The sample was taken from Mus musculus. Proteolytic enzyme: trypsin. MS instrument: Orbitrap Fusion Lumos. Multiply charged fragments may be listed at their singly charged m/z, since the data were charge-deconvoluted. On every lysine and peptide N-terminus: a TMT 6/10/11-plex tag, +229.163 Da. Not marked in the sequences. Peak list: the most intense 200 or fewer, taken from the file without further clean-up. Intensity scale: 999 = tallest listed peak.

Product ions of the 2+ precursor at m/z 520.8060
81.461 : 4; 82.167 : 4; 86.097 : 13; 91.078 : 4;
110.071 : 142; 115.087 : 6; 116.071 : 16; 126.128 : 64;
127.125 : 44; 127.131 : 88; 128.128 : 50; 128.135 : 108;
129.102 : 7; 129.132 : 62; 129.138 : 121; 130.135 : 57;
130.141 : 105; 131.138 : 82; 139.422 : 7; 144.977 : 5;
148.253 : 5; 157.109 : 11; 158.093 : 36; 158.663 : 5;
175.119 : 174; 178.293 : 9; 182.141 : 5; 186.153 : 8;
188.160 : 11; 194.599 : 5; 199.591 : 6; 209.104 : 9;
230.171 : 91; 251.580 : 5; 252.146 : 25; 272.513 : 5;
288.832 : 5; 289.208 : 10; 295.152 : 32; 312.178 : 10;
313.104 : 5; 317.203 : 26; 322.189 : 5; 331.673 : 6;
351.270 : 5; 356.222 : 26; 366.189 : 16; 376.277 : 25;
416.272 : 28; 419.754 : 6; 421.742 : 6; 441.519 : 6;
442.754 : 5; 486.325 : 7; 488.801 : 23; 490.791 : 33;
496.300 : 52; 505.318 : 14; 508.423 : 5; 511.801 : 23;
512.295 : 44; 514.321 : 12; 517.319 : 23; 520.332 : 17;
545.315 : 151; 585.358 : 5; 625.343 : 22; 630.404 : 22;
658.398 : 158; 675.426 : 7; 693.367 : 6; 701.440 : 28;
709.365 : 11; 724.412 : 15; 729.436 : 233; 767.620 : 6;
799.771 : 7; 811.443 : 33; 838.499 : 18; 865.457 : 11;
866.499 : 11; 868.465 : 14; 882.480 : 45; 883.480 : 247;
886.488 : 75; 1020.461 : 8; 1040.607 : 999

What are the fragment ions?
86.097  imm. L/I
110.071  imm. H
126.128  tag reporter
127.125  tag reporter
127.131  tag reporter
128.128  tag reporter
128.135  tag reporter
129.132  tag reporter
129.138  tag reporter
130.135  tag reporter
130.141  tag reporter
131.138  tag reporter
157.109  y1-H2O+
158.093  y1-NH3+
175.119  y1+
209.104  internal-AH
230.171  whole tag
289.208  a1+
295.152  y2-NH3+
312.178  y2+
317.203  b1+
322.189  internal-LAH
366.189  y3-NH3+
416.272  b2+
496.300  y4+
511.801  p-H2O++
512.295  p-NH3++
517.319  a3+
545.315  b3+
625.343  y5+
630.404  a4+
658.398  b4+
701.440  a5+
724.412  y6+
729.436  b5+
838.499  a6+
866.499  b6+
1040.607  p+

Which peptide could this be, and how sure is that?
SVELAHR
Reliability: 99%

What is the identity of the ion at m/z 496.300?
The identity of the m/z 496.300 peak is y4+: the last 4 residues (LAHR), charge 1+.

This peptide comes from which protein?
Apolipoprotein B-100 (Apob, E9Q414), residues 2360 to 2366.